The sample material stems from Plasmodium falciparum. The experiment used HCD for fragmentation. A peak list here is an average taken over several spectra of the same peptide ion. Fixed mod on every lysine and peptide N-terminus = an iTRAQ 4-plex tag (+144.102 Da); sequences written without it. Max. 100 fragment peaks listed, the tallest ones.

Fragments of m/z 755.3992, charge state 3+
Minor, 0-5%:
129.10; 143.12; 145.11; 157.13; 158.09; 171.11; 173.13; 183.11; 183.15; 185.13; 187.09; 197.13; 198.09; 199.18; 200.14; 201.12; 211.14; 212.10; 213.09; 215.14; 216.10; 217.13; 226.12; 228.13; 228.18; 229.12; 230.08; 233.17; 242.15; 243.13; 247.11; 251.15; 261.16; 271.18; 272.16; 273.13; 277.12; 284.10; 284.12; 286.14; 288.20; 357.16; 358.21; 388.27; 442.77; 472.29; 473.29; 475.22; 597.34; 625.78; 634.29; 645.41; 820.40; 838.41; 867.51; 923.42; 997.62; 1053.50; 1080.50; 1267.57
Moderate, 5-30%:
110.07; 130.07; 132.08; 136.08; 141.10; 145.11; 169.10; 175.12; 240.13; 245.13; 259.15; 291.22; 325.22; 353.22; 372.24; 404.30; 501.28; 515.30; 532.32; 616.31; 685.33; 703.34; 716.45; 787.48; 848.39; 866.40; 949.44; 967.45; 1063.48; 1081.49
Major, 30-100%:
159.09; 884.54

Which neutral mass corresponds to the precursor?
2263.176 Da, where the mass equals 3 times (m/z − 1.00728).

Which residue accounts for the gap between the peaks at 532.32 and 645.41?
A difference of 113.09 is observed; it matches leucine or isoleucine (L/I), residue mass 113.08.

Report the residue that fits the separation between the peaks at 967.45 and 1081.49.
A residue mass of 114.04, that of asparagine (N), matches the observed gap of 114.04.

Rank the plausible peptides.
NLEDSYTNWIPAAIPFLR - 0.99

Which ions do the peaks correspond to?
136.08 is imm Y, 141.10 is PA-CO internal, 145.11 is tag ion, 157.13 is AI-CO internal, 158.09 is y1-NH3, 159.09 is imm W, 169.10 is PA internal, 175.12 is y1, 183.15 is IP-CO internal, 185.13 is AI internal, 198.09 is TN-H2O internal, 211.14 is IP internal, 215.14 is LE-CO internal, 216.10 is TN internal, 217.13 is PF-CO internal, 233.17 is FL-CO internal, 240.13 is PAA internal, 243.13 is LE internal, 245.13 is PF internal, 259.15 is b1, 261.16 is FL internal, 271.18 is y2-NH3, 288.20 is y2, 353.22 is IPAA internal, 358.21 is IPF internal, 372.24 is b2, 442.77 is y8++, 473.29 is a3, 501.28 is b3, 515.30 is y4-NH3, 532.32 is y4, 597.34 is PAAIPF internal, 616.31 is b4, 645.41 is y5, 685.33 is b5-H2O, 703.34 is b5, 716.45 is y6, 787.48 is y7, 838.41 is a6, 848.39 is b6-H2O, 866.40 is b6, 867.51 is y8-NH3, 884.54 is y8, 949.44 is b7-H2O, 967.45 is b7, 997.62 is y9, 1053.50 is a8, 1063.48 is b8-H2O, 1081.49 is b8, 1267.57 is b9

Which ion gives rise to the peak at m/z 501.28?
The peak at m/z 501.28 is b3: the first 3 residues (NLE), charge 1+.